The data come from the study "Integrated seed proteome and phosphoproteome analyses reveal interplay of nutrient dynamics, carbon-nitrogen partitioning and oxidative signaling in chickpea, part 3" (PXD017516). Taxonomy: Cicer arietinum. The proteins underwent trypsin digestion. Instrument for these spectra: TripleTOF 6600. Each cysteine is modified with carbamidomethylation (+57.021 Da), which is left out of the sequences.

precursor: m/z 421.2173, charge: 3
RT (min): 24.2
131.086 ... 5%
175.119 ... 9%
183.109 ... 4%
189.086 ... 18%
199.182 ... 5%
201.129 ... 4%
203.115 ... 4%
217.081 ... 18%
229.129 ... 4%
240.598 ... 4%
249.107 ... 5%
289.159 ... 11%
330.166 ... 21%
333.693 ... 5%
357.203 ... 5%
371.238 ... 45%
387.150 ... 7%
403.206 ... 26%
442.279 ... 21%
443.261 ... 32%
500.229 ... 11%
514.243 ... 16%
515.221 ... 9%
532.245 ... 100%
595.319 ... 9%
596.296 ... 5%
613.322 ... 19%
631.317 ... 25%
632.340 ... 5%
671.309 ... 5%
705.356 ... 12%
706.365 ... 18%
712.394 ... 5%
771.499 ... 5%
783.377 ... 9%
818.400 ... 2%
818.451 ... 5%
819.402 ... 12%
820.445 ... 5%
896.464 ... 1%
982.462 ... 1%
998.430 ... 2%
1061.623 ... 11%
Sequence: SELLSTVENNR - 99%
Mods: none
Elemental formula: C51H88N16O21
Share of listed intensity explained: 53%
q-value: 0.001
Residues whose order the peaks leave open: S1-E2, S5-T6
Fragment assignments: 175.119 [y1], 189.086 [a2], 217.081 [b2], 289.159 [y2], 330.166 [b3], 403.206 [y3], 514.243 [y4-H2O], 515.221 [y4-NH3], 532.245 [y4], 613.322 [b6-H2O], 631.317 [y5], 712.394 [b7-H2O], 819.402 [y7]